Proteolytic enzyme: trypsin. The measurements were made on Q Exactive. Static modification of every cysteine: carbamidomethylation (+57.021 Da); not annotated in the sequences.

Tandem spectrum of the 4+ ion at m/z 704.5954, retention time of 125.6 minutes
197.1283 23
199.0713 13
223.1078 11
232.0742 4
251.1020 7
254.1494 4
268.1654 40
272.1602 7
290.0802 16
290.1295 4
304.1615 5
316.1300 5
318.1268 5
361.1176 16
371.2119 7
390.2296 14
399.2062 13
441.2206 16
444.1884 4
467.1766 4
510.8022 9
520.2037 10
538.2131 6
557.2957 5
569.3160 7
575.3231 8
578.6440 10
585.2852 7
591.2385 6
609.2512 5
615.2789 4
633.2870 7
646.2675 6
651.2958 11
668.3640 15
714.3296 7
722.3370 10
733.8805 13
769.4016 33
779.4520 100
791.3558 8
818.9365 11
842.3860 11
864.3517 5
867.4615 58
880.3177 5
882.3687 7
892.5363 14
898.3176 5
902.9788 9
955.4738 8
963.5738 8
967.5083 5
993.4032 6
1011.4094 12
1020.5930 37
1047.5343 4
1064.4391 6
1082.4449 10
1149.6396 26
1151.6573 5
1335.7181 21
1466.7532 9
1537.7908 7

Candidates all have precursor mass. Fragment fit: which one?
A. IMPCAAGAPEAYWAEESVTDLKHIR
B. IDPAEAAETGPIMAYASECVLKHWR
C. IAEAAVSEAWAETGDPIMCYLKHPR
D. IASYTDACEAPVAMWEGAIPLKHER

Answer: D
Counting the matched b and y ions gives 0 for A, 0 for B, 0 for C and 28 for D.

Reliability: 0.99
Labelled peaks:
internal PV	197.1283
internal SY-CO	223.1078
internal AC	232.0742
internal SY	251.1020
b3-H2O	254.1494
internal APV	268.1654
b3	272.1602
internal CE	290.0802
y2	304.1615
internal WE	316.1300
internal MW	318.1268
internal ACE	361.1176
y6²⁺	390.2296
internal PVAM	399.2062
y3	441.2206
internal WEGA	444.1884
internal SYTD	467.1766
y9²⁺	510.8022
y4	569.3160
y10²⁺	575.3231
y15³⁺	578.6440
internal PVAMW	585.2852
b6-H2O	633.2870
b6	651.2958
y11²⁺	668.3640
internal PVAMWE	714.3296
b7	722.3370
y12²⁺	733.8805
y13²⁺	769.4016
y6	779.4520
y14²⁺	818.9365
b8-H2O	864.3517
y15²⁺	867.4615
b8	882.3687
y7	892.5363
y16²⁺	902.9788
y8	963.5738
y17²⁺	967.5083
b9-H2O	993.4032
b9	1011.4094
y9	1020.5930
b10-H2O	1064.4391
b10	1082.4449
y10	1149.6396
y11	1335.7181
y12	1466.7532
y13	1537.7908